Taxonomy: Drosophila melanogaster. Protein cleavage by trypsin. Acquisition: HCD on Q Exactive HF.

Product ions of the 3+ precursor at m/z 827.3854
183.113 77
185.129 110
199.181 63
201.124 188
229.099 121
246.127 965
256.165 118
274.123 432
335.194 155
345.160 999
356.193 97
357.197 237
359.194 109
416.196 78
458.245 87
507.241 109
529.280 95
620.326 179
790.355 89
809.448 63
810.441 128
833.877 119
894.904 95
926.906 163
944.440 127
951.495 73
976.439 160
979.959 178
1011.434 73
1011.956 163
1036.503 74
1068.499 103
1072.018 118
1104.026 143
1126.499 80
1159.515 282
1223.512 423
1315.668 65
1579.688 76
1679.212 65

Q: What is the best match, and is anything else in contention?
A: C[+57.0215]LALAVADSPMKPDEM[+15.9949]DLGDSTK
P(correct): 0.99
Other possibilities: none close

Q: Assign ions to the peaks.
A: 335.194 = y3; 507.241 = y5; 620.326 = y6; 1011.434 = y9; 1223.512 = y11; 1579.688 = y14; 790.355 = y14²⁺; 833.877 = y15²⁺; 926.906 = y17²⁺; 976.439 = y18²⁺; 1011.956 = y19²⁺; 1068.499 = y20²⁺; 1104.026 = y21²⁺; 274.123 = b2; 345.160 = b3; 458.245 = b4; 529.280 = b5; 1159.515 = y11-CH4SO; 894.904 = y17-CH4SO²⁺; 944.440 = y18-CH4SO²⁺; 979.959 = y19-CH4SO²⁺; 1036.503 = y20-CH4SO²⁺; 1072.018 = y21-CH4SO²⁺; 246.127 = a2; 185.129 = int LA; 256.165 = int ALA; 357.197 = int PMK

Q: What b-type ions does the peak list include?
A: b2, b3, b4 and b5.

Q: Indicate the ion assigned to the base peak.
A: The peak at m/z 345.160 comes from b3, that is, the first 3 residues (CLA), charge 1+.

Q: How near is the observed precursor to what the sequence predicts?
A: With a calculated m/z of 827.3833, the error comes to +2.5 ppm.

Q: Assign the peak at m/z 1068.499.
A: m/z 1068.499 is identified as y20²⁺, representing the last 20 residues (LAVADSPMKPDEMDLGDSTK), charge 2+.